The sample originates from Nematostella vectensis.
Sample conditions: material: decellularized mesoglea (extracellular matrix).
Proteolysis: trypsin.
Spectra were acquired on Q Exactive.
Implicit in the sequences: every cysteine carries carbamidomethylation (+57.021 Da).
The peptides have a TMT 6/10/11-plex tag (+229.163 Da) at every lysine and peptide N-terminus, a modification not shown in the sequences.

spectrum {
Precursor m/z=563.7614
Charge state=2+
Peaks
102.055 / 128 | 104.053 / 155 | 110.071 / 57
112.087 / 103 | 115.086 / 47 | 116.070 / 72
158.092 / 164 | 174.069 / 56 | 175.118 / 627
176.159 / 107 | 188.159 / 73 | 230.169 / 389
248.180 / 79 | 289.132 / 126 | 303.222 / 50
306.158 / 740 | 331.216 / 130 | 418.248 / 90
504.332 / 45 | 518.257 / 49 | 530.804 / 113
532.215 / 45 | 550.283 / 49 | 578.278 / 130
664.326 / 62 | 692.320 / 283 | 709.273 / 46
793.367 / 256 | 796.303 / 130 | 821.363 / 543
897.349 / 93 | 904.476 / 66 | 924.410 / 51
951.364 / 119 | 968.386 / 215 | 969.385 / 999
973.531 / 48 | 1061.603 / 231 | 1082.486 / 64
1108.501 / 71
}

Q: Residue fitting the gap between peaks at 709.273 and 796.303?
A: The gap amounts to 87.030; the matching residue is serine (S) at residue mass 87.032.

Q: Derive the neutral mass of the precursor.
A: Evaluating 2 × (m/z − 1.00728) gives 1125.508 Da.

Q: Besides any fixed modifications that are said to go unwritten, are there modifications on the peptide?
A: None.

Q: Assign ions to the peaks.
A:
175.12: y1
306.16: y2
709.27: y5
796.30: y6
331.22: b1
418.25: b2
578.28: b3
692.32: b4
821.36: b5
158.09: y1-NH3
289.13: y2-NH3
532.22: y4-NH3
303.22: a1
550.28: a3
664.33: a4
793.37: a5
102.06: imm E
104.05: imm M
112.09: imm R-NH3
230.17: intact tag

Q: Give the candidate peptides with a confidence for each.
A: {"TSCNEMR": "99%"}

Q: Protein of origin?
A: Rho guanine nucleotide exchange factor 7 (NEMVEDRAFT_v1g245940, A7SKW6), residues 525 to 531.